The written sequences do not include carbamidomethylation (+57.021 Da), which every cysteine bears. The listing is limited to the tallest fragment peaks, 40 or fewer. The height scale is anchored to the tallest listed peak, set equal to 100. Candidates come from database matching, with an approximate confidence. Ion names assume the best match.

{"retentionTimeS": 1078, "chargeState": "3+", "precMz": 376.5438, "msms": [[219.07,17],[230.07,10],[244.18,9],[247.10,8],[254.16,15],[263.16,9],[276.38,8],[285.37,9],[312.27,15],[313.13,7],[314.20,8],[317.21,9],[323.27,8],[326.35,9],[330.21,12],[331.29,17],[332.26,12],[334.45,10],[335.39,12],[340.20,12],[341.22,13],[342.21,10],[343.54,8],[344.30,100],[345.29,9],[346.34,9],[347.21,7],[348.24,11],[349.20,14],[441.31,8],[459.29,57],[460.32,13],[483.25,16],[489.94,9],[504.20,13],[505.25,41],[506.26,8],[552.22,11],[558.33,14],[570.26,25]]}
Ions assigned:
| m/z | ion |
|---|---|
| 244.18 | y2 |
| 254.16 | b2 |
| 314.20 | y6-H2O++ |
| 323.27 | y6++ |
| 335.39 | b6++ |
| 340.20 | a3 |
| 441.31 | y4-H2O |
| 459.29 | y4 |
| 460.32 | y4 iso1 |
| 483.25 | b4 |
| 552.22 | b5-H2O |
| 558.33 | y5 |
| 570.26 | b5 |
Best match: RPNDSVSKPK, probability 98%
Modified residues: none
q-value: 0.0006
Taxon: Trypanosoma cruzi
Neutral mass: 1126.610 Da
Residues whose order the peaks leave open: R1-P2, N3-D4, S7-K8, P9-K10

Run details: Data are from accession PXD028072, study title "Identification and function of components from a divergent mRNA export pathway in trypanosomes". The sample is from Trypanosoma cruzi Dm28c. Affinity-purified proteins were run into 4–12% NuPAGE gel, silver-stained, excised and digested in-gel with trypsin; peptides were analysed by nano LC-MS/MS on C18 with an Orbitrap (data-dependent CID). Sample details: strain: Dm28c; genotype: wild type. Peptides were generated by digestion with trypsin. The instrument in this experiment was LTQ Orbitrap XL ETD. The fragment scans are low resolution (about ±0.5 m/z).